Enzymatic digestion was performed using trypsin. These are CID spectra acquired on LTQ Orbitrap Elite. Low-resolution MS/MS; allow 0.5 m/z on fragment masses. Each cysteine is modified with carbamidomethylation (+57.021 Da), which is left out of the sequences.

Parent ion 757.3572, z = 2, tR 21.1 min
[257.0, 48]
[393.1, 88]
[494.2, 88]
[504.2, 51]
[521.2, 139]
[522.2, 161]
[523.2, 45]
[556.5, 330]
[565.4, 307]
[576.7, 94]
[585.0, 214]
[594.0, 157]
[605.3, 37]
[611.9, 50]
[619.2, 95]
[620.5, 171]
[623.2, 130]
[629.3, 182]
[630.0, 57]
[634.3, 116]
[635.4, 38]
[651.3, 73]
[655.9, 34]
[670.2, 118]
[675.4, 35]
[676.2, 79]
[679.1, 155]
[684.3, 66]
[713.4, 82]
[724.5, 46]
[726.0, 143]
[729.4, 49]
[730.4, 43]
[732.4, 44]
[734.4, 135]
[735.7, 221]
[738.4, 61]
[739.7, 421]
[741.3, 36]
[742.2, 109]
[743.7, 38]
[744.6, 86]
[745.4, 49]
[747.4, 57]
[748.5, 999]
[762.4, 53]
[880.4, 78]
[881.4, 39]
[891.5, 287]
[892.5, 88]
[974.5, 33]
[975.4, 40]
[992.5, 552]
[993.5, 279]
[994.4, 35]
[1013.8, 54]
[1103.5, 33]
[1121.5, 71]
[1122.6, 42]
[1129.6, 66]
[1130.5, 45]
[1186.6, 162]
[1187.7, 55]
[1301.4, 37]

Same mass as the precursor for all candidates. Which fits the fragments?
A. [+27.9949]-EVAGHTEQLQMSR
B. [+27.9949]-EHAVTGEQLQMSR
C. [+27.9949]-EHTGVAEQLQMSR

Candidate A. The b and y ions that match come to 18 for A, 11 for B and 11 for C.

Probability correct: 85%
Fragment annotation:
257.0: b2
393.1: y3
494.2: a5
521.2: y4
522.2: b5
523.2: b5 iso1
556.5: y9-H2O^2
565.4: y9^2
585.0: y10-H2O^2
594.0: y10^2
605.3: b6-H2O
620.5: y11-H2O^2
623.2: b6
629.3: y11^2
634.3: y5
635.4: y5 iso1
679.1: y12^2
734.4: b7-H2O
748.5: precursor-H2O^2
762.4: y6
880.4: b8
881.4: b8 iso1
891.5: y7
892.5: y7 iso1
974.5: y8-H2O
992.5: y8
993.5: b9
994.4: b9 iso1
1103.5: b10-H2O
1121.5: b10
1122.6: b10 iso1
1129.6: y9
1130.5: y9 iso1
1186.6: y10
1187.7: y10 iso1